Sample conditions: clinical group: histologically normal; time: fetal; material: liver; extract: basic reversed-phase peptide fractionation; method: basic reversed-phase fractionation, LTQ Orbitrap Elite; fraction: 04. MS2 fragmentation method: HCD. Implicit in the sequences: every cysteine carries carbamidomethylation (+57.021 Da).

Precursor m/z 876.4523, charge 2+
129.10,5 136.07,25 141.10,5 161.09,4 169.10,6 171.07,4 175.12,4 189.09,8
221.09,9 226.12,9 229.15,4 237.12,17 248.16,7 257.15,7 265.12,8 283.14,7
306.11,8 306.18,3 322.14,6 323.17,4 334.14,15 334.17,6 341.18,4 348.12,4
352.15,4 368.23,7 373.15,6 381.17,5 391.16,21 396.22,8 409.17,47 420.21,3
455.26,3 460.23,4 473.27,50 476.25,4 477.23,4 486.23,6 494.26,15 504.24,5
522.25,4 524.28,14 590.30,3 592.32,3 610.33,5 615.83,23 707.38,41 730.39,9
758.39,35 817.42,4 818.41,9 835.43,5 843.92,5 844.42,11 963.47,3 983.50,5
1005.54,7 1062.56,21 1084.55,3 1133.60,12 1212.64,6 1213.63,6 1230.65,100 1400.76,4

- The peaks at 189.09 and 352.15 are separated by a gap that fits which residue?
  The two peaks differ by 163.06; this matches tyrosine (Y), residue mass 163.06.

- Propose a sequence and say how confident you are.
  STYGLPAGGIQPHPQTK
Assignment confidence: 99%

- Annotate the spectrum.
  - 248.16: y2
- 473.27: y4
- 610.33: y5
- 707.38: y6
- 835.43: y7
- 1005.54: y9
- 1062.56: y10
- 1133.60: y11
- 1230.65: y12
- 615.83: y12^2+
- 1400.76: y14
- 189.09: b2
- 352.15: b3
- 409.17: b4
- 522.25: b5
- 129.10: y1-H2O
- 455.26: y4-H2O
- 592.32: y5-H2O
- 817.42: y7-H2O
- 818.41: y7-NH3
- 1212.64: y12-H2O
- 1213.63: y12-NH3
- 171.07: b2-H2O
- 334.14: b3-H2O
- 391.16: b4-H2O
- 504.24: b5-H2O
- 161.09: a2
- 381.17: a4
- 494.26: a5
- 141.10: internal PA-CO
- 169.10: internal PA
- 221.09: internal YG
- 226.12: internal QP
- 237.12: internal TY-CO
- 265.12: internal TY
- 283.14: internal PAGG
- 322.14: internal TYG
- 334.17: internal YGL
- 396.22: internal GIQP
- 460.23: internal QPHP
- 524.28: internal PAGGIQ
- 136.07: imm(Y)

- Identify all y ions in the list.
  y2, y4, y5, y6, y7, y9, y10, y11, y12 and y14.

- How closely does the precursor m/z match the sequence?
  With a calculated m/z of 876.4574, the error comes to -5.8 ppm.

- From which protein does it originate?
  CD2-associated protein (CD2AP, Q9Y5K6), residues 86 to 102.